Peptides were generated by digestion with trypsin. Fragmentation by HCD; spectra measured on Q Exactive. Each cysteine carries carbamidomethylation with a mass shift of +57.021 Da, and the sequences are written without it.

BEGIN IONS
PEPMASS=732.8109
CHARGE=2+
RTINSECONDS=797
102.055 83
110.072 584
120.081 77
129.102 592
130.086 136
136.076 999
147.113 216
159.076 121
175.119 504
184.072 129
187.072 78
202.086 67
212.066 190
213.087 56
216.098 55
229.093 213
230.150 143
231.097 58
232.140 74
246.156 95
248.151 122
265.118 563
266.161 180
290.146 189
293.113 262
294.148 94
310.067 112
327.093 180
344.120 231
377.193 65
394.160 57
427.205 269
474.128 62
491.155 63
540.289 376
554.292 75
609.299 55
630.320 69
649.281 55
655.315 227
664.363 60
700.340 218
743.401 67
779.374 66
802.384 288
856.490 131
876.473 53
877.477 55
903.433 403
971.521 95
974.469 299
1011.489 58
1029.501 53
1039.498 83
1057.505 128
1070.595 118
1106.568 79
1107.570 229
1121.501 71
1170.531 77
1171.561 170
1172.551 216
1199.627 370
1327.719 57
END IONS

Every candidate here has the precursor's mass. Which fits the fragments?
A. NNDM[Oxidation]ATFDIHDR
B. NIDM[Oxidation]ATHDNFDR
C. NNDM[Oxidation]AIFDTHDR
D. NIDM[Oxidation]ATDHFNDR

A fits best.

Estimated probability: 0.99
Interpreted peaks:
* 110.072 = imm(H)
* 120.081 = imm(F)
* 175.119 = y1
* 212.066 = b2-NH3
* 229.093 = b2
* 290.146 = y2
* 327.093 = b3-NH3
* 344.120 = b3
* 427.205 = y3
* 474.128 = b4-NH3
* 491.155 = b4
* 540.289 = y4
* 655.315 = y5
* 802.384 = y6
* 903.433 = y7
* 974.469 = y8
* 1057.505 = y9-CH4SO
* 1121.501 = y9